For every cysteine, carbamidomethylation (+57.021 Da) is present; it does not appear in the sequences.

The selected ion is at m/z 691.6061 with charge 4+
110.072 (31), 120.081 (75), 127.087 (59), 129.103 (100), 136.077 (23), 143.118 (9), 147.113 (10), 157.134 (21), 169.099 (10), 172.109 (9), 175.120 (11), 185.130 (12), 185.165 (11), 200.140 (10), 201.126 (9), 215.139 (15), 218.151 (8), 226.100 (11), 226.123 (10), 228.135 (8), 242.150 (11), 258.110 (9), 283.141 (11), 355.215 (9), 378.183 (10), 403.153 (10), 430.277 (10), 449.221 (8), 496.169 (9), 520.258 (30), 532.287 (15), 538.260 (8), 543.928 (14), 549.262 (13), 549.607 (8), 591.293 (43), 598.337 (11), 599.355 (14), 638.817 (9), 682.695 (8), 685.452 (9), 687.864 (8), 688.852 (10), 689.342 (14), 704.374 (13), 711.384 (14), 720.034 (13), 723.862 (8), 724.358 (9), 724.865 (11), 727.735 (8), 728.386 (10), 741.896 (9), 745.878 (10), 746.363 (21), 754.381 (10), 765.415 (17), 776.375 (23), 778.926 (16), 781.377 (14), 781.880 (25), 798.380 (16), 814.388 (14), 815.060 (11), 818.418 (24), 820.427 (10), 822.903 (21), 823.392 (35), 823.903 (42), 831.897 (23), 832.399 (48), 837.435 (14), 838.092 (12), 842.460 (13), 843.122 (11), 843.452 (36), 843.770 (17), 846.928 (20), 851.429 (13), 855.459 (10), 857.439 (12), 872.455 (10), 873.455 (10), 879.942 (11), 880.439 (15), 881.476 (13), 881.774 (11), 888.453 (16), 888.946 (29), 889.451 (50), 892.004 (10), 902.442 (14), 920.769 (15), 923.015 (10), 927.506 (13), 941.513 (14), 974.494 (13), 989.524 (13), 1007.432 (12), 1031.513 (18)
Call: KPGMTRDDLFNTNATIVANLAAACAK
Confidence: 0.99
Alternative assignments: nothing close
Chemical formula: C117H195N35O38S2; Share of listed intensity explained: 33%; Cleavages seen: 13 of 25; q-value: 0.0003; From protein: Malate dehydrogenase (MDH2, A0ABM5EMH6); Position in protein: 105-130; Species: Pogona vitticeps; Observed mass: 2762.395 Da
Fragment ions: {"Imm-F": 120.08, "y1-H2O": 129.10, "y1": 147.11, "y2-H2O": 200.14, "y2-NH3": 201.13, "y2": 218.15, "y3": 378.18, "y4": 449.22, "y5": 520.26, "y6": 591.29, "y7": 704.37, "b14 2+": 781.38, "b14 2+ isotope": 781.88, "y8": 818.42, "b15-H2O 2+": 822.90, "b15-NH3 2+": 823.39, "b15 2+": 831.90, "b16-NH3 2+": 879.94, "b16-NH3 2+ isotope": 880.44, "b16 2+": 888.45, "y9": 889.45, "y19 2+": 989.52}

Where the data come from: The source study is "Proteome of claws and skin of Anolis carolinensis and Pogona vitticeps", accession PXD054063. Species listed for the study: Anolis carolinensis and Pogona vitticeps. Sample conditions: material: back skin. The proteins were cleaved with trypsin. For these measurements the instrument was Orbitrap Exploris 480 and fragmentation was done by HCD.